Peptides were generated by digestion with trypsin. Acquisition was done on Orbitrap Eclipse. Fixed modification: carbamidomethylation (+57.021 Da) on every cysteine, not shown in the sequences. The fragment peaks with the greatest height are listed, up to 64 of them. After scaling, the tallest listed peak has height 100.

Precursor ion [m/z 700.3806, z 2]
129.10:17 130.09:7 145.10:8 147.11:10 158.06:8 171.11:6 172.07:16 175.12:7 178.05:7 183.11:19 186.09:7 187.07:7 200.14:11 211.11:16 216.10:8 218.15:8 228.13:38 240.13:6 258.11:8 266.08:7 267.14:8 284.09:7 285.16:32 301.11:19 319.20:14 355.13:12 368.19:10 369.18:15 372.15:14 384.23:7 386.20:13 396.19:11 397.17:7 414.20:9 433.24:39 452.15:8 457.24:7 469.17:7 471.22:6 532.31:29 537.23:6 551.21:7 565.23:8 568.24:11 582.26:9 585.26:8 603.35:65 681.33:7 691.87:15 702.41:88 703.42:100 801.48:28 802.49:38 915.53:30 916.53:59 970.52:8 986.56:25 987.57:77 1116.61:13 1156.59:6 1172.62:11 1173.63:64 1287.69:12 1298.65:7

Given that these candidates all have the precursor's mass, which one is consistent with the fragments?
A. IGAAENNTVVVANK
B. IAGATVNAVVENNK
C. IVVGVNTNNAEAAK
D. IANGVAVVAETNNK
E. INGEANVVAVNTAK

Final answer: E, INGEANVVAVNTAK. Totals of matched b and y ions: 2 for A, 1 for B, 2 for C, 1 for D and 14 for E.

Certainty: 99%
Explained peaks: 702.41 is y7, 603.35 is y6, 433.24 is y4, 228.13 is b2, 285.16 is b3, 915.53 is y9, 532.31 is y5, 801.48 is y8, 986.56 is y10, 301.11 is internal NGE, 129.10 is y1-H2O, 172.07 is internal NG, 211.11 is b2-NH3, 691.87 is precursor-NH3(2+), 372.15 is internal NGEA, 319.20 is y3, 386.20 is a4, 396.19 is b4-H2O, 200.14 is a2, 1172.62 is y12, 147.11 is y1, 414.20 is b4, 267.14 is b3-H2O, 258.11 is internal GEA, 216.10 is internal NT, 218.15 is y2, 186.09 is internal AN, 397.17 is b4-NH3, 187.07 is internal GE, 384.23 is internal ANVV, 681.33 is b7-NH3, 130.09 is y1-NH3, 171.11 is internal VA